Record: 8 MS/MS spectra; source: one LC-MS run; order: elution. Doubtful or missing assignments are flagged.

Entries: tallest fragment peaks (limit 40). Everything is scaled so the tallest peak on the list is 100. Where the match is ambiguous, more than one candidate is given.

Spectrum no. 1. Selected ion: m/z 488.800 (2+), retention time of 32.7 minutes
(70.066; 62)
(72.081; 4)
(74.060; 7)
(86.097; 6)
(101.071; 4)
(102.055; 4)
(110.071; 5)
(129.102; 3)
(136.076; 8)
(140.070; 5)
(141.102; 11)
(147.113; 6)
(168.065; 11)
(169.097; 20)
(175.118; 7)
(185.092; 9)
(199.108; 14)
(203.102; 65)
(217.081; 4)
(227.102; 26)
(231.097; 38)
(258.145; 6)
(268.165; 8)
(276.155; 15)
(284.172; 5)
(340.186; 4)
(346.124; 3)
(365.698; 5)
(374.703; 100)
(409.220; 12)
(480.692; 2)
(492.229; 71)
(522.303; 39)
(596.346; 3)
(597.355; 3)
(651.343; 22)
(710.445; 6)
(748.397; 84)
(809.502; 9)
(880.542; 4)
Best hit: PAVLAQLHK, probability 50%
Fragment assignments:
P immonium 70.066
V immonium 72.081
L/I immonium 86.097
Q immonium 101.071
H immonium 110.071
y1-H2O 129.102
a2 141.102
y1 147.113
b2 169.097
b3 268.165
y2 284.172
y5 596.346

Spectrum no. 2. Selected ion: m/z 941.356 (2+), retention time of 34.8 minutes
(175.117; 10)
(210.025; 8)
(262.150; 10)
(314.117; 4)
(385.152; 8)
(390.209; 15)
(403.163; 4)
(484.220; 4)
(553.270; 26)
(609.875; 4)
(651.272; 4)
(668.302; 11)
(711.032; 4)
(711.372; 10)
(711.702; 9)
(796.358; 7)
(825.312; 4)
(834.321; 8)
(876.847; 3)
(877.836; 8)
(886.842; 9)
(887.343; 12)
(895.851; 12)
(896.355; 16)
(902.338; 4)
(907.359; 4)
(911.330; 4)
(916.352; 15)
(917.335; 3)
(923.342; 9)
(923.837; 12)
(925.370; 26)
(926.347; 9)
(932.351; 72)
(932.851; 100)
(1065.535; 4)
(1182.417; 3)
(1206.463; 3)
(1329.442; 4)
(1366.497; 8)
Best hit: EAMAVC[Carbamidomethyl]EQEQDYQSR plus a calcium ion in place of two protons (+37.947 Da), site not determined, probability 90%
Protein: Bacterial ferritin (bfrA, P24602); Organism: Synechocystis sp.
Fragment assignments:
y1 175.117
y2 262.150
b3-H2O 314.117
b4-H2O 385.152
y3 390.209
b4 403.163
b5-H2O 484.220
y4 553.270
y5-NH3 651.272
y5 668.302
y6 796.358
y14++ 876.847
precursor-H2O++ 932.351
precursor-NH3++ 932.851
b11 1329.442

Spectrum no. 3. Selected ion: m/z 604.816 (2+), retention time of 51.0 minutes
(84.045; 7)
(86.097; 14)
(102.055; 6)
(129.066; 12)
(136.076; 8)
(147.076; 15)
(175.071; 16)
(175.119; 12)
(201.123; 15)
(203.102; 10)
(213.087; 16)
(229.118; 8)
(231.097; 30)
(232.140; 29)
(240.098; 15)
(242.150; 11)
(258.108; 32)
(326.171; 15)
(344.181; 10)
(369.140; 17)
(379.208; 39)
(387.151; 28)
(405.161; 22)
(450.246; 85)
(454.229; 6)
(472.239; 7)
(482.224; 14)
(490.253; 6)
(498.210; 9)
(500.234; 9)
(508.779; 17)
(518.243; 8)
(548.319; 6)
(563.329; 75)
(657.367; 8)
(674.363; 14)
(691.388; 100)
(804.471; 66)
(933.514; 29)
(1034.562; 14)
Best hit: SSTELQIAFGR, probability 99%
Formula: C52H85N15O18; Cleavages seen: 9 of 10; Protein: C-phycocyanin alpha subunit (cpcA, Q54715); Organism: Synechocystis sp.
Fragment assignments:
E-H2O immonium 84.045
L/I immonium 86.097
E immonium 102.055
a2 147.076
b2 175.071
y1 175.119
internal TE-CO 203.102
internal TE-H2O 213.087
internal TE 231.097
y2 232.140
internal LQ 242.150
b3-H2O 258.108
internal TEL-H2O 326.171
internal TEL 344.181
y3 379.208
b4-H2O 387.151
b4 405.161
y4 450.246
internal TELQ 472.239
a5 490.253
b5-H2O 500.234
y9-H2O++ 508.779
b5 518.243
y5 563.329
y6-NH3 674.363
y6 691.388
y7 804.471
y8 933.514
y9 1034.562

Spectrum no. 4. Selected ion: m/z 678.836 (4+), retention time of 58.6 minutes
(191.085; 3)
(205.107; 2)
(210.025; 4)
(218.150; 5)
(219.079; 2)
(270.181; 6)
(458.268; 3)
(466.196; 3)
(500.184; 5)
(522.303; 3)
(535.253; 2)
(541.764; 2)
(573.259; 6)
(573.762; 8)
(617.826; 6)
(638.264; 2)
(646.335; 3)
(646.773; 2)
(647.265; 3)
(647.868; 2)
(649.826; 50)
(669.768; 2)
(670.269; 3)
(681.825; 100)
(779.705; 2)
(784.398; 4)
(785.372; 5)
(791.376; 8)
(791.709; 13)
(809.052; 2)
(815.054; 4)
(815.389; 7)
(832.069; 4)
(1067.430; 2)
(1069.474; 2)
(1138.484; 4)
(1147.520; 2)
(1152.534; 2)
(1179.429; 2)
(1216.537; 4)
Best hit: not identified

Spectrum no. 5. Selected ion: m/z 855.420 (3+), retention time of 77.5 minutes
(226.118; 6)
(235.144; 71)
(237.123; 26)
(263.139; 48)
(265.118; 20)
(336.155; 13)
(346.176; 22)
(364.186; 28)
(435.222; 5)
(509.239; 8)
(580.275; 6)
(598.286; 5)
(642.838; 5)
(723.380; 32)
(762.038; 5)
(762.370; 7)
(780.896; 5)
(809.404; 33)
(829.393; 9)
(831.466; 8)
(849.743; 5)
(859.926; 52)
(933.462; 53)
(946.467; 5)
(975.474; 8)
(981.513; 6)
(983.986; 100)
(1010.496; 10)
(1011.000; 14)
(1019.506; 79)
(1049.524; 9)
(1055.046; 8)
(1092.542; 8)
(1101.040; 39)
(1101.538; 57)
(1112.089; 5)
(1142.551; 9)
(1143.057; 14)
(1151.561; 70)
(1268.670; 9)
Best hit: YVTYATFTGDASVLEDRCLNGLR, probability 90%
Formula: C112H174N30O37S; Cleavages seen: 10 of 22; Protein: C-phycocyanin beta subunit (cpcB, Q54714); Organism: Synechocystis sp.
Fragment assignments:
a2 235.144
internal TY-CO 237.123
b2 263.139
internal TY 265.118
internal TYA 336.155
b3-H2O 346.176
b3 364.186
internal VTYA 435.222
b4-H2O 509.239
b5-H2O 580.275
b5 598.286
y13++ 723.380
y14++ 780.896
y15++ 809.404
y7 831.466
precursor-NH3+++ 849.743
y16++ 859.926
y17++ 933.462
y18-NH3++ 975.474
y18++ 983.986
y19-H2O++ 1010.496
y19-NH3++ 1011.000
y19++ 1019.506
y20++ 1101.040
y20++ iso1 1101.538
y21-H2O++ 1142.551
y21-NH3++ 1143.057
y21++ 1151.561

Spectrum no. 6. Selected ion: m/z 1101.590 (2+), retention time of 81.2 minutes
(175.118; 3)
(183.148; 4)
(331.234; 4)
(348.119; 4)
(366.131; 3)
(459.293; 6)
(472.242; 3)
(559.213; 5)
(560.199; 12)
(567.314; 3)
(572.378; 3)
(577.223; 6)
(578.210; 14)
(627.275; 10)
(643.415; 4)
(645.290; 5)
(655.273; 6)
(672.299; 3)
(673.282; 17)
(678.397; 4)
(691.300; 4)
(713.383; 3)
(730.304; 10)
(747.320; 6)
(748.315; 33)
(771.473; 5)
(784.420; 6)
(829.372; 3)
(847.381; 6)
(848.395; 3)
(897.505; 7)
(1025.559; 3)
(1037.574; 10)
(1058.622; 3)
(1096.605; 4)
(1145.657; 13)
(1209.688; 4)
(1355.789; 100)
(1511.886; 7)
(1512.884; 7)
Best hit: ETYN[Ammonia-loss]SLGVPISSTVQAIQAIK, probability 70%
Fragment assignments:
y3 331.234
internal YN[Ammonia-loss]S 348.119
y4 459.293
b5-H2O 560.199
y5 572.378
b5 578.210
y6 643.415
b6-H2O 673.282
y13++ 678.397
b6 691.300
b7-H2O 730.304
b7 748.315
y7 771.473
b8-H2O 829.372
b8 847.381
y10 1058.622
y11 1145.657
y13 1355.789
y15 1511.886
y15 iso1 1512.884

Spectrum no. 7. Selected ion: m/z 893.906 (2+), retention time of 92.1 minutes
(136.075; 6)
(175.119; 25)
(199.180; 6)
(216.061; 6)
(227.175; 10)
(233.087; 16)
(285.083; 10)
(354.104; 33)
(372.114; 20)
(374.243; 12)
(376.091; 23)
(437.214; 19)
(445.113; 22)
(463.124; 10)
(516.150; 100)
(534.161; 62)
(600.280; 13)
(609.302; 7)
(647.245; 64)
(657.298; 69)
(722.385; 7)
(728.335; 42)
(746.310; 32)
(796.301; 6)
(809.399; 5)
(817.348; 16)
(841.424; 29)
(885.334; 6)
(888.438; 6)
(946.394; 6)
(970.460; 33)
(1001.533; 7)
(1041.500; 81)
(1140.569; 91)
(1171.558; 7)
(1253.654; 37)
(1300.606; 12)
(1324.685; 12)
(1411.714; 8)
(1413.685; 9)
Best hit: [Carbamyl]-GDC[Carbamidomethyl]SAIVAEIAGYFDR, probability 90%
Formula: C76H115N21O27S; Cleavages seen: 13 of 15; Protein: C-phycocyanin beta subunit (cpcB, Q54714); Organism: Synechocystis sp.
Fragment assignments:
Y immonium 136.075
y1 175.119
b2 216.061
b3 376.091
y3 437.214
b4-H2O 445.113
b4 463.124
b5-H2O 516.150
b5 534.161
y4 600.280
b6 647.245
y5 657.298
y6 728.335
b7 746.310
b8 817.348
y7 841.424
b9 946.394
y8 970.460
y9 1041.500
y10 1140.569
y11 1253.654
y12 1324.685
y13 1411.714

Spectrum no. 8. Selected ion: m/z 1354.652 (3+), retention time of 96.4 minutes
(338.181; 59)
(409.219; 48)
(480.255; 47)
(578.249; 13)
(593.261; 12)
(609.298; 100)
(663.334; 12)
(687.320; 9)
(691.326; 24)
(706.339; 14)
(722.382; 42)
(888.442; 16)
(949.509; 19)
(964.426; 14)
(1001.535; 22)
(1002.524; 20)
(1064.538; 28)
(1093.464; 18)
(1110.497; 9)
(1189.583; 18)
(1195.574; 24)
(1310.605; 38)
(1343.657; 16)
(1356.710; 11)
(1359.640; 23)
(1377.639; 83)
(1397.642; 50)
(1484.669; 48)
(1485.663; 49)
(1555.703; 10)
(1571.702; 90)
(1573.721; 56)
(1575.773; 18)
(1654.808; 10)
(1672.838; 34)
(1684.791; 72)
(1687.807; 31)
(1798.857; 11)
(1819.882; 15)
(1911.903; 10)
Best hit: RVEGYEIGSEEKPVVFTTENILSSSDMDNLIEAAYR, probability 90%
Formula: C176H277N45O63S; Cleavages seen: 15 of 35; Protein: Phycobilisome rod-core linker polypeptide CpcG (cpcG, P73093); Organism: Synechocystis sp.
Fragment assignments:
y2 338.181
y3 409.219
y4 480.255
y5 609.298
y6 722.382
y8 949.509
y9 1064.538
b21++ 1189.583
y10 1195.574
y11 1310.605
b12-H2O 1359.640
y12 1397.642
y13 1484.669
y13 iso1 1485.663
y14 1571.702
b15 1672.838
y15 1684.791
y17 1911.903

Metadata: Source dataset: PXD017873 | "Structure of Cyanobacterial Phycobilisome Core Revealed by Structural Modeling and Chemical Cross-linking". The material is from Synechocystis sp. PCC 6803 substr. GT-S. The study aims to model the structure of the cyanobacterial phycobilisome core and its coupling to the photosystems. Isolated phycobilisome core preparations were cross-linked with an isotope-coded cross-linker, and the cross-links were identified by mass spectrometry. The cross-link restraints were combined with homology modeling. The sample: treatment: BS3 chemical cross-linking. Enzymatic digestion was performed using trypsin. The data come from Q Exactive HF.